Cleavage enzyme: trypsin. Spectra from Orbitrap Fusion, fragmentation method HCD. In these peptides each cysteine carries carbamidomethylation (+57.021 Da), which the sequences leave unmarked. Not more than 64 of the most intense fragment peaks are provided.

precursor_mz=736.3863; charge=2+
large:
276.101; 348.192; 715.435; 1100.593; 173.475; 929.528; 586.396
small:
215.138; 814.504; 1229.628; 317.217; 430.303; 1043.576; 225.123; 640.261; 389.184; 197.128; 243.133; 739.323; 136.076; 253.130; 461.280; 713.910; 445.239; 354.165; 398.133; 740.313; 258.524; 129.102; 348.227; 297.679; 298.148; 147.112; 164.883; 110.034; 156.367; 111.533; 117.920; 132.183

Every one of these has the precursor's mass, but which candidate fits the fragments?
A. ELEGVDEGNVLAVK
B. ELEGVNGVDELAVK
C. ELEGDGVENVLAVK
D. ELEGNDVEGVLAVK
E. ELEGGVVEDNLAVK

D
Matching b and y ions: 7 for A, 7 for B, 7 for C, 11 for D and 7 for E.

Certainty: near certain
Peak annotations: 129.102 y1-H2O | 147.112 y1 | 215.138 a2 | 225.123 b2-H2O | 243.133 b2 | 317.217 y3 | 354.165 b3-H2O | 430.303 y4 | 586.396 y6 | 640.261 b6-H2O | 715.435 y7 | 739.323 b7-H2O | 740.313 b7-NH3 | 814.504 y8 | 929.528 y9 | 1043.576 y10 | 1100.593 y11 | 1229.628 y12